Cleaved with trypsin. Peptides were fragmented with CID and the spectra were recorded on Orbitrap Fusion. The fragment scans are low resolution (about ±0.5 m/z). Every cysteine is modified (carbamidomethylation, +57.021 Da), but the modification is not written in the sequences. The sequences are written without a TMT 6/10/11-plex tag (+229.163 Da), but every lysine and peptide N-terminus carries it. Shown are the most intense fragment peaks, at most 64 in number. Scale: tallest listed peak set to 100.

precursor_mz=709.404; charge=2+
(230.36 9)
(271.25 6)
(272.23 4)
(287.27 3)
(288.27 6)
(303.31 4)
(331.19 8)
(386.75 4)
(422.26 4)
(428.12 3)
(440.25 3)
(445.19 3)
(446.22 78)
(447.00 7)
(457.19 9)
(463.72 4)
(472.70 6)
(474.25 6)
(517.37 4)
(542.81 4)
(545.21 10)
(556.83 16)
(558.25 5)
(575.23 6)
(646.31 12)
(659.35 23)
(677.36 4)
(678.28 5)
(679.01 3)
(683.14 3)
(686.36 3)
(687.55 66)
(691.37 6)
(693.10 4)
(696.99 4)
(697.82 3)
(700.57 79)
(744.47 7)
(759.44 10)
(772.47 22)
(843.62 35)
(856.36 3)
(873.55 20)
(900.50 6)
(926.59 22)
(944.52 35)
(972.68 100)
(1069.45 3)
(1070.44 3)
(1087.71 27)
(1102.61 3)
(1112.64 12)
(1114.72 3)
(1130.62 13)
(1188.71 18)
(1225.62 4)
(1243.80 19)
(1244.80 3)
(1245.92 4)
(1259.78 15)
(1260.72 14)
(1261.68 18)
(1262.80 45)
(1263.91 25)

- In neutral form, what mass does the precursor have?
  Taking the proton mass 1.00728 off the m/z and then multiplying by 2 gives 1416.793 Da.

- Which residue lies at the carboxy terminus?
  Arginine (R).

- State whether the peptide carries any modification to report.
  No modifications to list.

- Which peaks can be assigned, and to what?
  y2-NH3	271.25
y2	288.27
a1	303.31
b1	331.19
b2	446.22
y3-NH3	457.19
y3	474.25
a3	517.37
b3	545.21
y4-NH3	558.25
y4	575.23
y5	646.31
b4	659.35
precursor-H2O++	700.57
a5	744.47
y6	759.44
b5	772.47
b6	843.62
y7	873.55
b7-H2O	926.59
b7	944.52
y8	972.68
y9	1087.71
a8	1102.61
b8-H2O	1112.64
b8	1130.62
b9-H2O	1225.62
b9	1243.80
b9 isotope	1244.80

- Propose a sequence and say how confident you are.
  TDVNLATWIR
Confidence: almost certain, 99%

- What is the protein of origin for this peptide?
  Xanthine dehydrogenase (PAPYR_3035, A0ABQ8USU5), residues 21 to 30.

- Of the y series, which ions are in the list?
  y2, y3, y4, y5, y6, y7, y8 and y9.

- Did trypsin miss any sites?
  It has none.